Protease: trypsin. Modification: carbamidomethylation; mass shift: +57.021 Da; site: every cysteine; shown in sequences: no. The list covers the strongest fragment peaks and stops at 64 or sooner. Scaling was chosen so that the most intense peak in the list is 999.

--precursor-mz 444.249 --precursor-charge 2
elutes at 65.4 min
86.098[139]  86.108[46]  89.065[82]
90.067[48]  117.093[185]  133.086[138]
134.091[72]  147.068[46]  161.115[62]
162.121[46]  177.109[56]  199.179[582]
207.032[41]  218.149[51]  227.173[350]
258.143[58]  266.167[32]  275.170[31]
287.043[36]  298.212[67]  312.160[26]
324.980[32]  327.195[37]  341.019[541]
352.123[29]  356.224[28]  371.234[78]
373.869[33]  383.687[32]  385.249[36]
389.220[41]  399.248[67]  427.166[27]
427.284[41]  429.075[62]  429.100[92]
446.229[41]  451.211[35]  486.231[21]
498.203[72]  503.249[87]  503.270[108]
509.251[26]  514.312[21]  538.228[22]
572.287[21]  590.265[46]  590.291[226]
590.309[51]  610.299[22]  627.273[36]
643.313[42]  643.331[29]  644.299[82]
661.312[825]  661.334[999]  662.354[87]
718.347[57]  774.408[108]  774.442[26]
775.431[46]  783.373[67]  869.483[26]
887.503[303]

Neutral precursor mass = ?
886.483 Da, obtained as 2 × (m/z − 1.00728).

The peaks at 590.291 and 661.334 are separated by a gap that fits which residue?
The distance between the peaks is 71.043, which fits the residue mass of alanine (A), 71.037.

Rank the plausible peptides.
IIASGGNQK
Confidence in the match: confident, 99%
Alternatives: nothing close

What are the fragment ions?
86.098: L/I immonium, 199.179: a2, 227.173: b2, 258.143: y2-NH3, 275.170: y2, 298.212: b3, 385.249: b4, 389.220: y3, 446.229: y4, 486.231: y5-NH3, 503.249: y5, 572.287: y6-H2O, 590.291: y6, 643.313: y7-H2O, 644.299: y7-NH3, 661.334: y7, 774.408: y8

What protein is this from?
Fructose-1,6-bisphosphatase class 1 (fbp, Q9ZJ74, Helicobacter pylori), residues 171 to 179.

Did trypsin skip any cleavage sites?
No, none.

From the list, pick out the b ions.
b2, b3 and b4.

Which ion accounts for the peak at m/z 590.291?
Ion y6 is the peak at m/z 590.291: the last 6 residues (SGGNQK), charge 1+.